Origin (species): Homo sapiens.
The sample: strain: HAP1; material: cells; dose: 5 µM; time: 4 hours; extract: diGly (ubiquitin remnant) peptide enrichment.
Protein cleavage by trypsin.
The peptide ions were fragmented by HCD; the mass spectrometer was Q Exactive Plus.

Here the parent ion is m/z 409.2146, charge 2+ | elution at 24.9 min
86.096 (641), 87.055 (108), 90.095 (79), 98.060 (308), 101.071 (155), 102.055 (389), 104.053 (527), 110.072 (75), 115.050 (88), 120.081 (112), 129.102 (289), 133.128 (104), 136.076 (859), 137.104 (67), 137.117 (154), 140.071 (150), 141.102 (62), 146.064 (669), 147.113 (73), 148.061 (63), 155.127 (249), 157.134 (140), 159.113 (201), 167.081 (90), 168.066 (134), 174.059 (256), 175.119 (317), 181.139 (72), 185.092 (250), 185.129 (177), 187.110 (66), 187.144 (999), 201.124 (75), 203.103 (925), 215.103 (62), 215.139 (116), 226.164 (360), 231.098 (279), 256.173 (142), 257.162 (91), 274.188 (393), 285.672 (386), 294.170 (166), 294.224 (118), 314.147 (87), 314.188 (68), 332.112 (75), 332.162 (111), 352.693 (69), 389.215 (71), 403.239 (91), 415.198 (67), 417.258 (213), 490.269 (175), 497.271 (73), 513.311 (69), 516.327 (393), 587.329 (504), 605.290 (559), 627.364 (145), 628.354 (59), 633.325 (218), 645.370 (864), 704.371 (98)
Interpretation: TEPSFTK(+8) (prob. 80%); or none of these (prob. 20%)
Explained peaks:
203.103: a2
587.329: y5
102.055: imm. E
231.098: b2
155.127: y1
490.269: y4
294.170: y5++
137.117: y1-H2O
256.173: y2
120.081: imm. F
403.239: y3